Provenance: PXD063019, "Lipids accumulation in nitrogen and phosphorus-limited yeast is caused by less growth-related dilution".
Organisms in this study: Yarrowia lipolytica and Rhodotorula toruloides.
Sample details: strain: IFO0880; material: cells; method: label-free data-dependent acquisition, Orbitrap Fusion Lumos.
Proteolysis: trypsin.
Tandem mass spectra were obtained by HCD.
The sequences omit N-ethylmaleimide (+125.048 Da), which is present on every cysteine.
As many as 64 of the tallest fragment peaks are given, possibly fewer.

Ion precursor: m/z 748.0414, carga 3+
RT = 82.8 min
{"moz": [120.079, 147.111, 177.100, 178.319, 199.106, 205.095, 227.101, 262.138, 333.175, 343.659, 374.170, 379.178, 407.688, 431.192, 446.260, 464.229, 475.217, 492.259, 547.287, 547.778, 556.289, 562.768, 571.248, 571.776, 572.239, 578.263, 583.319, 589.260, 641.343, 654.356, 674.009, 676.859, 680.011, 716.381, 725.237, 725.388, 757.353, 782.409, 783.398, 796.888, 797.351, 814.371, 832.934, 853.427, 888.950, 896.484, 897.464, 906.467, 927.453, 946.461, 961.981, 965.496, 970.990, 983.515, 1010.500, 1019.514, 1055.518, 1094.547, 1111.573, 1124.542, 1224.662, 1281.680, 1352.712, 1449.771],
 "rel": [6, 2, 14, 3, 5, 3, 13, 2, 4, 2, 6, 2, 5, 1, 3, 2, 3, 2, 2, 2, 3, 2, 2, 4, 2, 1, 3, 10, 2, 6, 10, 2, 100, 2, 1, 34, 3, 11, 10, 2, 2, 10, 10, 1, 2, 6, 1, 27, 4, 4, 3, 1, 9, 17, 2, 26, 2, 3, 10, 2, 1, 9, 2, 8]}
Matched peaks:
- 147.111: y1
- 262.138: y2
- 333.175: y3
- 446.260: y4
- 583.319: y5
- 654.356: y6
- 783.398: y7
- 896.484: y8
- 983.515: y9
- 492.259: y9++
- 1111.573: y10
- 556.289: y10++
- 1224.662: y11
- 1281.680: y12
- 641.343: y12++
- 1352.712: y13
- 676.859: y13++
- 1449.771: y14
- 725.388: y14++
- 782.409: y15++
- 832.934: y16++
- 906.467: y17++
- 970.990: y18++
- 1019.514: y19++
- 680.011: y19+++
- 205.095: b2
- 431.192: b4
- 578.263: b5
- 965.496: y9-H2O
- 1094.547: y10-NH3
- 547.287: y10-H2O++
- 547.778: y10-NH3++
- 716.381: y14-H2O++
- 897.464: y17-H2O++
- 961.981: y18-H2O++
- 1010.500: y19-H2O++
- 946.461: b18-H2O++
- 177.100: a2
- 199.106: int PE-CO
- 227.101: int PE
- 374.170: int FPE
- 475.217: int PEFT
- 589.260: int PEFTN
- 120.079: immonium F
Candidate: GFPEFTNPAGLQSLEAHLADK - very strong, 99%
Elemental formula: C101H152N26O32
Calculated monoisotopic mass: 2241.1066 Da
Precursor error: -1.9 ppm
Matched intensity: 86%
Cleavages seen: 19 of 20